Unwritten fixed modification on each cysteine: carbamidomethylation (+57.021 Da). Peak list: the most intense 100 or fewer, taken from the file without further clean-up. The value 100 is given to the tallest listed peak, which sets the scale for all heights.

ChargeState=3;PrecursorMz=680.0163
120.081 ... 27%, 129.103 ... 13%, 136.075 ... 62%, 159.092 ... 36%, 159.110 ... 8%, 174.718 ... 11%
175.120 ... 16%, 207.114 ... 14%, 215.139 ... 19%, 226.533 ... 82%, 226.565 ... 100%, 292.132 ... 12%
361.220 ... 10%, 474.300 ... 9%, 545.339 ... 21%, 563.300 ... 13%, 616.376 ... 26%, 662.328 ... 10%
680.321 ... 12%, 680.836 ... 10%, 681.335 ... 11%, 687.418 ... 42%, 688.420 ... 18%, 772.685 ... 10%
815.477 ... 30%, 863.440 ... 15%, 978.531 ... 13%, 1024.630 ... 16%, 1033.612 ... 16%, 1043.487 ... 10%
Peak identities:
175.120: y_1
361.220: y_3
474.300: y_4
545.339: y_5
616.376: y_6
687.418: y_7
815.477: y_8
978.531: y_9
1043.487: b_10-17
136.075: imm(Y)
688.420: y_7 isotope
Proposed peptide: QAYNLDNLGAYQAAALSVR
Confidence: 0.90
Mods: none; Chemical formula: C89H140N26O29; Calculated mass: 2037.0280 Da; Explained intensity: 37%; Bond coverage: 8 of 18; From protein: Alpha-1,4 glucan phosphorylase (FOMPIDRAFT_1124792, S8FLU7); Position in protein: 75-93; Measured neutral mass: 2037.027 Da; Residues whose order the peaks leave open: Q1-A10, S17-V18

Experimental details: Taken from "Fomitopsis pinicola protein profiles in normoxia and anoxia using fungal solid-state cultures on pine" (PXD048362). organism=Fomitopsis pinicola. Peptides were produced with trypsin as the protease. Instrument | Orbitrap Exploris 480.